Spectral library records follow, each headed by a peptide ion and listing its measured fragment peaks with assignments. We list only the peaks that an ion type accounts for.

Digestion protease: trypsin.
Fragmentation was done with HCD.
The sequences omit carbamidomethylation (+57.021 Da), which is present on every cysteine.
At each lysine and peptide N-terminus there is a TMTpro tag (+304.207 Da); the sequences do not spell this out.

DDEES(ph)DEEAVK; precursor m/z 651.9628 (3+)
102.054, 10 (imm. E); 241.080, 5 (internal EE-H2O); 259.091, 6 (internal EE); 420.239, 5 (b1+);
451.317, 100 (y1+); 535.265, 18 (b2+); 550.386, 50 (y2+); 621.422, 31 (y3+);
664.307, 29 (b3+); 750.464, 7 (y4+); 793.349, 10 (b4+); 977.396, 16 (b6-H3PO4+);
1075.371, 8 (b6+); 1106.436, 8 (b7-H3PO4+); 1306.515, 6 (b9-H3PO4+)
Reliability: 0.99